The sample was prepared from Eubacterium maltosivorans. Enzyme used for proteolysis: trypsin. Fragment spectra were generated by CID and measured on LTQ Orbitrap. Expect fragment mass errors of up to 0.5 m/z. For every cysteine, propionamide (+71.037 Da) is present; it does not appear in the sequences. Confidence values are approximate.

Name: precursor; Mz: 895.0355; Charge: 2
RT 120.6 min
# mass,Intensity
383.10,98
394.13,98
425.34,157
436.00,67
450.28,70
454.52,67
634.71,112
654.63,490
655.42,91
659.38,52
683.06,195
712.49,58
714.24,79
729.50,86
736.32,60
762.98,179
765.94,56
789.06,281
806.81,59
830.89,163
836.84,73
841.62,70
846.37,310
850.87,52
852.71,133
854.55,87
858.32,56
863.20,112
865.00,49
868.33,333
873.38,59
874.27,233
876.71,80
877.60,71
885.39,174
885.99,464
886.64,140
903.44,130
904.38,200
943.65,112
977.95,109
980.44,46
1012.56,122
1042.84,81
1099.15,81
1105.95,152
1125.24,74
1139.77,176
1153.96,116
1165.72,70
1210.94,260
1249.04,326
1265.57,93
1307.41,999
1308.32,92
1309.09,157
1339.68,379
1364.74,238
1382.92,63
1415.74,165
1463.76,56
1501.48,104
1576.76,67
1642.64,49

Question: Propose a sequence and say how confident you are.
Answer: VLLVGPPPLGPIADGVFK (confidence 0.99)

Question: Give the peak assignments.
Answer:
425.34  b_4
450.28  y_4
654.63  y_13 2+
659.38  b_7-NH3
683.06  y_14 2+
789.06  y_16 2+
846.37  y_8
885.99  precursor-H2O 2+
903.44  y_9
943.65  b_10
1307.41  y_13
1308.32  y_13 iso1
1339.68  b_14
1364.74  y_14
1463.76  y_15
1576.76  y_16

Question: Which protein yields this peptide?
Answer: Arylesterase (CPZ25_004990, A0A2A5T9X8), residues 132 to 149.